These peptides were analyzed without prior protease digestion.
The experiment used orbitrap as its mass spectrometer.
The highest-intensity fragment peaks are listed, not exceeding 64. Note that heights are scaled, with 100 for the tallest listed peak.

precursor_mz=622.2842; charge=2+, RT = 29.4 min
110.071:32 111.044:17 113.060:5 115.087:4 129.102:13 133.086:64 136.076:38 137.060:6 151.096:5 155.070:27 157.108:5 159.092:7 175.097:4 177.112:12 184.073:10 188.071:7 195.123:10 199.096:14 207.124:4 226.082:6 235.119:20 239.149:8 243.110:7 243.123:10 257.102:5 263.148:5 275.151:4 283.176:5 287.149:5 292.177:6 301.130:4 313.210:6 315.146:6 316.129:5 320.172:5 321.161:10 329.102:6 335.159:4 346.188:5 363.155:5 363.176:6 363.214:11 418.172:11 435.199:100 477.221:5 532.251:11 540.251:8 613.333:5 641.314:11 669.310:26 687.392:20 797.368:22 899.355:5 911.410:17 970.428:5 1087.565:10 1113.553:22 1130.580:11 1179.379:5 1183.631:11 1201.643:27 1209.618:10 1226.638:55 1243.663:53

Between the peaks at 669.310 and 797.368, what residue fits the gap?
They sit 128.058 apart, and that matches glutamine (Q) (residue mass 128.059).

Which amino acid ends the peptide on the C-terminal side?
Tryptophan (W)

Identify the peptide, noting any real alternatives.
RYDPHQNQW
Confidence: confident, 99%
Alternative assignments: -

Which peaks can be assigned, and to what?
b2 320.172; b3 435.199; b4 532.251; b5 669.310; b5++ 335.159; b6 797.368; b7 911.410; y2-H2O 315.146; y2-NH3 316.129; b3-NH3 418.172; a2 292.177; a5 641.314; internal-PHQ 363.176; internal-PHQN 477.221; Imm-H 110.071; Imm-Y 136.076; Imm-W 159.092

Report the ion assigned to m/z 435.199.
That peak, m/z 435.199, is b3: the first 3 residues (RYD), charge 1+.

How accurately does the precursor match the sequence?
The computed m/z is 622.2838; the error is therefore +0.7 ppm.

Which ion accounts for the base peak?
At m/z 435.199 the ion is b3, which denotes the first 3 residues (RYD), charge 1+.